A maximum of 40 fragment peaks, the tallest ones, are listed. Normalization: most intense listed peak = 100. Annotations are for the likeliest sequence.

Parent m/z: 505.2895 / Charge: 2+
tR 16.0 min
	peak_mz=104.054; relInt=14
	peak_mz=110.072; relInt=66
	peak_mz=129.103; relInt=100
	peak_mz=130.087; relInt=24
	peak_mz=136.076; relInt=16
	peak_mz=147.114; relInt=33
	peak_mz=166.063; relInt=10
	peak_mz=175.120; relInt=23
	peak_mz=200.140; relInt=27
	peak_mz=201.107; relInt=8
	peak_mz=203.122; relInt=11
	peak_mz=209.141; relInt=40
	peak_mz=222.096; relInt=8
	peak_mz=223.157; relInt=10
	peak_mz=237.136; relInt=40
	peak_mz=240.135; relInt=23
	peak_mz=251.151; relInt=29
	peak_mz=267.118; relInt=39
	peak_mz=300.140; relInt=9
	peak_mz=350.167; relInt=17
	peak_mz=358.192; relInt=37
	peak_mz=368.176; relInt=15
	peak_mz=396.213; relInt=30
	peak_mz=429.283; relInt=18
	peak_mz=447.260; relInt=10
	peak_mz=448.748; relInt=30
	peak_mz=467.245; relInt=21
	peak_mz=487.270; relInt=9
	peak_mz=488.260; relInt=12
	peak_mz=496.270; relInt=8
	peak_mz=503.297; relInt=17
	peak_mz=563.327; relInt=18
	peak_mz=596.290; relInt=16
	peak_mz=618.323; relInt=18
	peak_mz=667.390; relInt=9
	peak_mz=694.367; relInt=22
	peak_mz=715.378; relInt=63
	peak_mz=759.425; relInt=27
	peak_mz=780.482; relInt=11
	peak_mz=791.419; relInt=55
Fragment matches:
147.114 → y1 +K
759.425 → y6
448.748 → y7(2+) +H
251.151 → b2 +LH
129.103 → y1-H2O
130.087 → y1-NH3
223.157 → a2
110.072 → H immonium
Likeliest peptide: LHLQLEEK, 90%
Modified residues: none | Elemental formula: C45H76N12O14 | Precursor error: +4.0 ppm | Share of listed intensity explained: 32% | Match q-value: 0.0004 | Species: Acididesulfobacillus acetoxydans | Neutral mass: 1008.564 Da
Probably co-isolated: HVMVEKPMAMTLK (3+, m/z 505.60): b2 237.136, b3 368.176, b4 467.245, b5 596.290, y6 694.367, y7 791.419

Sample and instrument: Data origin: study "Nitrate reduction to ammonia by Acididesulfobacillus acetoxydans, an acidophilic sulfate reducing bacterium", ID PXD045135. The sample was sourced from Acididesulfobacillus acetoxydans. Sample conditions: strain: DSM 29876; material: cells; medium: anoxic basal medium with glycerol and yeast extract; time: mid-exponential phase; treatment: nitrate as electron acceptor (20 mM nitrate). Enzyme used for proteolysis: trypsin. The instrument was Orbitrap Exploris 480, and the fragmentation method was HCD.